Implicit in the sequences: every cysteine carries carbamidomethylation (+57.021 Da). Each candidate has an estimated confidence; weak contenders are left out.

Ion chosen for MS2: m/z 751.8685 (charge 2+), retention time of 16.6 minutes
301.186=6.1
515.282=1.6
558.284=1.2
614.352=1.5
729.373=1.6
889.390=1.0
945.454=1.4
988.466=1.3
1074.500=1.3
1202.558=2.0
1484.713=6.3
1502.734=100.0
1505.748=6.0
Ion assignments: y3 at 301.186 | y5 at 558.284 | y8 at 889.390 | y9 at 988.466 | b5 at 515.282 | b6 at 614.352 | b7 at 729.373 | b9 at 945.454 | b10 at 1074.500 | b11 at 1202.558 | p at 1502.734
Putative peptide: KGTEVVDTDEQPGK - fairly high
PTMs: none
Calculated monoisotopic mass: 1501.7260 Da
Precursor error: -2.4 ppm
Matched intensity: 91%
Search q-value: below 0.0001
Precursor neutral mass: 1501.722 Da

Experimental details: Taxon: Caulobacter vibrioides NA1000. Sample details: strain: NA1000; material: whole cells. Proteolysis was carried out with trypsin. Instrument used: timsTOF Pro.